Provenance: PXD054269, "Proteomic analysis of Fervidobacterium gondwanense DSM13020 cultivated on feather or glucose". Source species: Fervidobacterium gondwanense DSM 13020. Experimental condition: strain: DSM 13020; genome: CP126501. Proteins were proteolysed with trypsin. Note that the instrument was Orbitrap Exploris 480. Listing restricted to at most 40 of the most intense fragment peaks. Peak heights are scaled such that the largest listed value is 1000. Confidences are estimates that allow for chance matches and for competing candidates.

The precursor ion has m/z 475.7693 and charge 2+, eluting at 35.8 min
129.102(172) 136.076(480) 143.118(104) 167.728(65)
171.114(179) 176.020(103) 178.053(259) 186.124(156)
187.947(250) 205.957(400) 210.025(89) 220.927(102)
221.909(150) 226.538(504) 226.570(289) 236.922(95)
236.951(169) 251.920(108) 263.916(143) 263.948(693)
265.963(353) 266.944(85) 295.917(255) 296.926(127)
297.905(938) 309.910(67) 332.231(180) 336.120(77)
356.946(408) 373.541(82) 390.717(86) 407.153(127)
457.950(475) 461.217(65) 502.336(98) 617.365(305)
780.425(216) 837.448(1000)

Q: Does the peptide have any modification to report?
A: Negative.

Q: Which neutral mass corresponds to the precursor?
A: 949.524 Da, the result of (m/z minus 1.00728) times 2.

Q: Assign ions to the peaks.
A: 332.23 = y3 +GKK; 502.34 = y5 +AV; 617.37 = y6 +D; 780.43 = y7 +Y; 390.72 = y7^2+; 837.45 = y8 +G; 171.11 = b2 +IG; 129.10 = y1-18; 143.12 = a2; 336.12 = internal-GYD; 136.08 = Y immonium

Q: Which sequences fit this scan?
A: IGYDAVGKK
Chance of being right: 0.99

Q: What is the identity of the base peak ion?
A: Ion: y8. m/z: 837.448. Corresponds to the last 8 residues (GYDAVGKK), charge 1+.

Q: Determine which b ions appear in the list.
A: b2.

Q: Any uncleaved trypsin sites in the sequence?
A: Missed after K8; count 1.